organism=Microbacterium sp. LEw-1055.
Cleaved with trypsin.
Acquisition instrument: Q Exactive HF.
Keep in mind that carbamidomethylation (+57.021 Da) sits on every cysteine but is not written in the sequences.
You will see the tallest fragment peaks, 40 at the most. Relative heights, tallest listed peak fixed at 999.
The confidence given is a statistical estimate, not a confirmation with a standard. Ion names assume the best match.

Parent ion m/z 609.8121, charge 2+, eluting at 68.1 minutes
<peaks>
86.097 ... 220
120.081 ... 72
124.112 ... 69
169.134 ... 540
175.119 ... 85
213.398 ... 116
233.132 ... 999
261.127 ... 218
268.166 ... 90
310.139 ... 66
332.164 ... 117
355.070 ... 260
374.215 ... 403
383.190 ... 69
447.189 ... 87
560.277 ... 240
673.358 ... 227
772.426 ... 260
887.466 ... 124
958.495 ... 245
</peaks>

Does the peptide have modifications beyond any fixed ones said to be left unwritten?
Yes. To report: oxidation on M1.

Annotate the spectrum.
y_1 +R 175.12, y_4 +AGA 374.22, y_6 +AD 560.28, y_7 +L 673.36, y_8 +V 772.43, y_9 +D 887.47, y_10 +A 958.50, b_2 +M[+15.9949]I 261.13, b_3 +A 332.16, b_4 +D 447.19, b_3-CH4SO 268.17, b_4-CH4SO 383.19, a_2 233.13, Imm-L/I 86.10

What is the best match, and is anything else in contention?
#1 M[+15.9949]IADVLADAGAR (very high)

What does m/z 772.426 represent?
m/z 772.426 is labelled y_8, which refers to the last 8 residues (VLADAGAR), charge 1+.

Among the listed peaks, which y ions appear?
y1, y4, y6, y7, y8, y9 and y10.

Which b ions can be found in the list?
b2, b3 and b4.

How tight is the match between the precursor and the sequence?
By calculation the m/z is 609.8110, which means an error of +1.8 ppm.